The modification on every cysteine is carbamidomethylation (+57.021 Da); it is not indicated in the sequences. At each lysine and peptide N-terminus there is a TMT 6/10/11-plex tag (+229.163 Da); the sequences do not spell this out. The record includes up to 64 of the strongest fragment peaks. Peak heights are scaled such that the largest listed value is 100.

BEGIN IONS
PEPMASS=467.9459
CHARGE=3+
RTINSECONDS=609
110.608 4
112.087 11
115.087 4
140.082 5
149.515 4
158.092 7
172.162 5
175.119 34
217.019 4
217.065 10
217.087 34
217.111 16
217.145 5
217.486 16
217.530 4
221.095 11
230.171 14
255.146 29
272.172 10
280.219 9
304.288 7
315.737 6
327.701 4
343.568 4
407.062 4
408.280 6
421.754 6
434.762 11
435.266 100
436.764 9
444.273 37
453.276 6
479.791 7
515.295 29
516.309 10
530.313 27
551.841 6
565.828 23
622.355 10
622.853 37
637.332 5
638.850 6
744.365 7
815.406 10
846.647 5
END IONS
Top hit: KAGGDATAPR [0.99]
Molecular formula: C54[13C]8H106N16[15N]2O18; Theoretical neutral mass: 1400.8142 Da; Precursor error: +1.2 ppm; Share of listed intensity explained: 56%; Neutral mass: 1400.816 Da; Order not shown by the fragments: G3-D5
Identified fragments: 435.266 -> b(5)-H2O++ | 444.273 -> b(5)++ | 175.119 -> y(1) | 515.295 -> y(5) | 255.146 -> y(2)-NH3 | 530.313 -> b(7)++ | 565.828 -> b(8)++ | 230.171 -> intact tag | 112.087 -> imm(R-NH3) | 272.172 -> y(2) | 815.406 -> y(9) | 158.092 -> y(1)-NH3 | 744.365 -> y(8) | 479.791 -> b(6)++

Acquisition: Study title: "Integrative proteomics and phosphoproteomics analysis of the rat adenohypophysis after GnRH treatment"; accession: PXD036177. The sample under study is from Rattus norvegicus. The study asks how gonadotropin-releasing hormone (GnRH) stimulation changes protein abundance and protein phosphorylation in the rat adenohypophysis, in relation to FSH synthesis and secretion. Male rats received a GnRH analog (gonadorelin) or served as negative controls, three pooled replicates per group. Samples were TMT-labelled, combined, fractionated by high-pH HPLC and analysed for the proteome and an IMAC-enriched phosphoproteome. The sample: material: adenohypophysis; multiplexed conditions: negative control and GnRH (gonadorelin) treated. Protease: trypsin. Instrument: Q Exactive HF; fragmentation: HCD.